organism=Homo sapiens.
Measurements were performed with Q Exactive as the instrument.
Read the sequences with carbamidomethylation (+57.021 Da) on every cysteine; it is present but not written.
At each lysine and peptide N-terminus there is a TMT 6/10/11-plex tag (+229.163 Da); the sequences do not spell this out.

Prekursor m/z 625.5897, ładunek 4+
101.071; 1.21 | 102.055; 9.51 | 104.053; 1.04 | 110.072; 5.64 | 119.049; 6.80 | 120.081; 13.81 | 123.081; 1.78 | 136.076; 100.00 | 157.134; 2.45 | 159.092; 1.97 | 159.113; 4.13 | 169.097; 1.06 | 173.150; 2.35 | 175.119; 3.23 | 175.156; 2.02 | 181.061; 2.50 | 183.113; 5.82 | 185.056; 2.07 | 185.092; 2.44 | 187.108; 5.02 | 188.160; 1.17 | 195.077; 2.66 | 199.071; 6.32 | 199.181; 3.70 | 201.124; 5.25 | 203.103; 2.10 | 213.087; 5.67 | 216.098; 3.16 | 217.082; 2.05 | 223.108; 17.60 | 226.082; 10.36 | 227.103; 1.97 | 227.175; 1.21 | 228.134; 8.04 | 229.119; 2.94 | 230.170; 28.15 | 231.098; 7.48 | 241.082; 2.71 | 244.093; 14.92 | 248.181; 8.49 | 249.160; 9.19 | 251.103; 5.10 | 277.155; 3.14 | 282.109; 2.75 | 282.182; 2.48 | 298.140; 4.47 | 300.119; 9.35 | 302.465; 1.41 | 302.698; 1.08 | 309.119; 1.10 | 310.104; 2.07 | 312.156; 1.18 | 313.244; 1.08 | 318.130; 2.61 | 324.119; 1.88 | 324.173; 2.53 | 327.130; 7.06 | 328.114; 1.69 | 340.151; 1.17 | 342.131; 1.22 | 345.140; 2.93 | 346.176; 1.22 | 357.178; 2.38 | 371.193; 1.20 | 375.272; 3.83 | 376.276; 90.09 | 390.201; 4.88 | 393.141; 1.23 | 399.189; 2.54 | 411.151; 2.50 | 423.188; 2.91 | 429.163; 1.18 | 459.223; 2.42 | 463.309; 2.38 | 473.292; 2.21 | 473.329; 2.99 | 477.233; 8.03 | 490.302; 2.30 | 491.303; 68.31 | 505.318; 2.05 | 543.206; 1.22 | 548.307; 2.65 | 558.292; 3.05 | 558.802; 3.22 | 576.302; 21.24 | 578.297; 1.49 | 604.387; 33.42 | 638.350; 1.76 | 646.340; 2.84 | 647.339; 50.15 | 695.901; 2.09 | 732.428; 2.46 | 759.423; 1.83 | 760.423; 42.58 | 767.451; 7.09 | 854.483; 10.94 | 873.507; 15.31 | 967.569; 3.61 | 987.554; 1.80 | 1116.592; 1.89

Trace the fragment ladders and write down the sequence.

Charge 4+ and m/z 625.5897 put the neutral mass of the precursor at 2498.330 Da.

Reading the y ions from the C-terminus, with water plus a proton (19.018) as the start:
y1 376.276: +357.258 = K(+229.16)
y2 491.303: +115.027 = D
y3 604.387: +113.084 = L/I
y4 767.451: +163.064 = Y
y5 854.483: +87.032 = S
y6 967.569: +113.086 = L/I
Difference between MH+ and the last y ion: 1531.77 = an unread stretch

b-ion ladder, read starting at the N-terminus, from a single proton (1.007):
b1 390.201: +389.194 = C(+57.02) with the terminal +229.16
b2 477.233: +87.032 = S
b3 576.302: +99.069 = V
b4 647.339: +71.037 = A
b5 760.423: +113.084 = L/I
b6 873.507: +113.084 = L/I
b7 987.554: +114.047 = N
b8 1116.592: +129.038 = E

Across the two ladders, b 1116.592 to the complement of y 967.569: 416.18 = an unread stretch

What the steps support is CSVALLNE[416.18 Da]LSYLDK; they leave the rest open. Each L may be isoleucine.

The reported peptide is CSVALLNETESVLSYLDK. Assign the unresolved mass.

- TESV: calculated 416.191, observed 416.18
Peptide mass: 2498.334 Da (calculated).

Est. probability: 0.99
Peak identities:
376.28 y1
491.30 y2
604.39 y3
302.70 y3++
767.45 y4
854.48 y5
967.57 y6
390.20 b1
477.23 b2
576.30 b3
647.34 b4
760.42 b5
873.51 b6
987.55 b7
1116.59 b8
473.29 y2-H2O
459.22 b2-H2O
558.29 b3-H2O
548.31 a3
732.43 a5
159.11 int(SV-CO)
169.10 int(SV-H2O)
183.11 int(LS-H2O)
187.11 int(SV)
199.07 int(ES-H2O)
199.18 int(LL-CO)
201.12 int(LS)
203.10 int(ET-CO)
213.09 int(ET-H2O)
216.10 int(NE-CO)
217.08 int(ES)
223.11 int(SY-CO)
226.08 int(NE-H2O)
227.18 int(LL)
228.13 int(LN)
229.12 int(LD)
231.10 int(ET)
244.09 int(NE)
249.16 int(YL-CO)
251.10 int(SY)
277.16 int(YL)
300.12 int(TES-H2O)
318.13 int(TES)
327.13 int(NET-H2O)
345.14 int(NET)
357.18 int(LNE)
102.06 immonium E
136.08 immonium Y
230.17 whole tag